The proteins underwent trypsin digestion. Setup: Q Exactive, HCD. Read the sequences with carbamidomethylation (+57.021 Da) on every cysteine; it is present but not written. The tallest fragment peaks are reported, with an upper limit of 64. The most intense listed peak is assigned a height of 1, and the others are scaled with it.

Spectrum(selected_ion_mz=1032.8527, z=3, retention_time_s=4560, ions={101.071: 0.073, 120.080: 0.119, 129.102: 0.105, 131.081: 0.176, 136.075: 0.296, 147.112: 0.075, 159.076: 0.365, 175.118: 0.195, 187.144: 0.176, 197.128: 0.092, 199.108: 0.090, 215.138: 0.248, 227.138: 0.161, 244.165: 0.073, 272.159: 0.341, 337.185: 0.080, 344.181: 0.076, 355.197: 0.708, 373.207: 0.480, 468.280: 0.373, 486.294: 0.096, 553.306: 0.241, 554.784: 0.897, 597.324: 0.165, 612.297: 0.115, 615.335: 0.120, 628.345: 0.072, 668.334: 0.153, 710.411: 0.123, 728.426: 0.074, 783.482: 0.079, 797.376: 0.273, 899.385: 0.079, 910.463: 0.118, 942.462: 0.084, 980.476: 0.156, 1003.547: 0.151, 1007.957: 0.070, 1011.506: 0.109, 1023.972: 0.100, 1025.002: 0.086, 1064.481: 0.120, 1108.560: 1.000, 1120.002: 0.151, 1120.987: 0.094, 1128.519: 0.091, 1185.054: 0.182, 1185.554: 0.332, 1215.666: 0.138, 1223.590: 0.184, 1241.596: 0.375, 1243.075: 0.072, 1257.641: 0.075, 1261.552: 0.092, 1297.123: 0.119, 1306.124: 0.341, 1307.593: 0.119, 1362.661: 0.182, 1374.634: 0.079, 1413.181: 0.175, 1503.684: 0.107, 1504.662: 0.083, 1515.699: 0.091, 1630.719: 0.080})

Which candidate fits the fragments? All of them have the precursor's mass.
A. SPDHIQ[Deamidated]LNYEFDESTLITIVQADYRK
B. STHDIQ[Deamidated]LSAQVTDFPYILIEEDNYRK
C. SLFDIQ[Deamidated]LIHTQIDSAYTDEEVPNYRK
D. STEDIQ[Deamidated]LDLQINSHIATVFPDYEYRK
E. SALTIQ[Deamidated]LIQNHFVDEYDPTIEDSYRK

E fits best. Count the b and y ions that match: 1 for A, 1 for B, 1 for C, 2 for D and 25 for E.

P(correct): 0.90
Assignments: 1108.56 (y9), 554.78 (y9^2), 355.20 (b4-18), 373.21 (b4), 1241.60 (y20^2), 468.28 (b5-18), 159.08 (b2), 272.16 (b3), 1306.12 (y21^2), 1185.55 (y19^2 isotope), 136.08 (imm. Y), 797.38 (y6), 215.14 (internal LT), 553.31 (y4), 1223.59 (y10), 1185.05 (y19^2), 1362.66 (y22^2), 131.08 (a2), 187.14 (internal LT-28), 1413.18 (y23^2), 597.32 (b6-18), 668.33 (y5), 1120.00 (y18-17^2), 710.41 (b7-18), 1064.48 (y17^2), 615.34 (b6), 1297.12 (y21-18^2), 120.08 (imm. F), 910.46 (y7), 612.30 (y10^2), 1011.51 (y8), 129.10 (y1-18), 486.29 (b5), 197.13 (internal LT-18), 1128.52 (y18^2), 1515.70 (y12), 199.11 (internal PT), 942.46 (y23^3), 1630.72 (y13), 344.18 (internal TIQ[Deamidated]), 147.11 (y1), 728.43 (b7), 244.17 (a3), 101.07 (imm. Q)